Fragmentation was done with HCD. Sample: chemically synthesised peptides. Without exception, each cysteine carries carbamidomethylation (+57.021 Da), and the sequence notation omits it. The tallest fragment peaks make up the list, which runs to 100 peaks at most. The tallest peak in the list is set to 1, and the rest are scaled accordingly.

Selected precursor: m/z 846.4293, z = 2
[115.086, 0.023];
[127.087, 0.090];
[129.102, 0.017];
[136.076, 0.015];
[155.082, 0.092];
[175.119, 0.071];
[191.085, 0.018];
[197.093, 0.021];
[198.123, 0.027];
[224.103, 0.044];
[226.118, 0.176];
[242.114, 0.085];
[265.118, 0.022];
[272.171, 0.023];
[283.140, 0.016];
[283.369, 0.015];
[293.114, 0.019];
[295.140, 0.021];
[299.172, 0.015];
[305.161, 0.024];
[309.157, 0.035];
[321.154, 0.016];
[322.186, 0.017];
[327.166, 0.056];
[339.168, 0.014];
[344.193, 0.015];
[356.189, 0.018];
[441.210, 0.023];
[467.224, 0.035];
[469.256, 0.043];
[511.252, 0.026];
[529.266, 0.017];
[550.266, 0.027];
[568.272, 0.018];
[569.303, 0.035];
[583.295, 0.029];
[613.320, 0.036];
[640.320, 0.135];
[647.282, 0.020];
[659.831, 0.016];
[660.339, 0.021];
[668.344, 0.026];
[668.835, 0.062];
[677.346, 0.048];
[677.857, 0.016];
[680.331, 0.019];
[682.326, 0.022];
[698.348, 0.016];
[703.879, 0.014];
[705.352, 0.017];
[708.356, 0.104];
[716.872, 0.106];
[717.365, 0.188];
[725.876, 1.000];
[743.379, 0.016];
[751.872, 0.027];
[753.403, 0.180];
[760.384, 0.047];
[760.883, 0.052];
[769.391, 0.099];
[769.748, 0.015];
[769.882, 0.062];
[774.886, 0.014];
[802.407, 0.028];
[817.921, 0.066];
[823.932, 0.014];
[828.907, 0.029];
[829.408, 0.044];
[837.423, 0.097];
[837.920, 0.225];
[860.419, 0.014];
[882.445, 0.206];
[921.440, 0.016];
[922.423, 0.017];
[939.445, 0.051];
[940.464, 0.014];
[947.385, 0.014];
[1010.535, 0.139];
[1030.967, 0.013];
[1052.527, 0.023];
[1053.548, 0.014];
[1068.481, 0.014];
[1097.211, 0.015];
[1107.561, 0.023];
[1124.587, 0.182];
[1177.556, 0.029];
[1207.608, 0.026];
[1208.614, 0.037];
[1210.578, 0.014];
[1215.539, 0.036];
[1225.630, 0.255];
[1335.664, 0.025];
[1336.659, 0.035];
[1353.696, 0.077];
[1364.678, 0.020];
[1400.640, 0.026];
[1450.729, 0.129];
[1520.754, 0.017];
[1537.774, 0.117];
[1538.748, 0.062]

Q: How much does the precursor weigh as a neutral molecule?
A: From (m/z − 1.00728) × 2 we get 1690.844 Da.

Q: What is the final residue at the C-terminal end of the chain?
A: R, that is, arginine.

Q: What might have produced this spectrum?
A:
- GPSPQTNKELGNFFR (0.99)

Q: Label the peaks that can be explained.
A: 175.119 [y1+] | 322.186 [y2+] | 469.256 [y3+] | 583.295 [y4+] | 640.320 [y5+] | 753.403 [y6+] | 882.445 [y7+] | 1010.535 [y8+] | 1124.587 [y9+] | 1225.630 [y10+] | 613.320 [y10++] | 1353.696 [y11+] | 677.346 [y11++] | 1450.729 [y12+] | 725.876 [y12++] | 1537.774 [y13+] | 769.391 [y13++] | 817.921 [y14++] | 155.082 [b2+] | 242.114 [b3+] | 339.168 [b4+] | 467.224 [b5+] | 568.272 [b6+] | 939.445 [b9+] | 1052.527 [b10+] | 305.161 [y2-NH3+] | 1107.561 [y9-NH3+] | 1207.608 [y10-H2O+] | 1208.614 [y10-NH3+] | 1335.664 [y11-H2O+] | 1336.659 [y11-NH3+] | 668.344 [y11-H2O++] | 668.835 [y11-NH3++] | 716.872 [y12-H2O++] | 717.365 [y12-NH3++] | 1520.754 [y13-NH3+] | 760.384 [y13-H2O++] | 760.883 [y13-NH3++] | 224.103 [b3-H2O+] | 321.154 [b4-H2O+] | 550.266 [b6-H2O+] | 921.440 [b9-H2O+] | 922.423 [b9-NH3+] | 127.087 [a2+] | 837.423 [precursor-H2O++] | 837.920 [precursor-NH3++] | 198.123 [PQ-CO internal] | 226.118 [PQ internal] | 309.157 [PQT-H2O internal] | 327.166 [PQT internal] | 344.193 [TNK internal] | 441.210 [PQTN internal] | 511.252 [PSPQT internal] | 569.303 [PQTNK internal] | 698.348 [PQTNKE internal]

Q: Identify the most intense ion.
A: You are looking at y12++ at m/z 725.876, which corresponds to the last 12 residues (PQTNKELGNFFR), charge 2+.

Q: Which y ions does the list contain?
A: y1, y2, y3, y4, y5, y6, y7, y8, y9, y10, y11, y12, y13 and y14.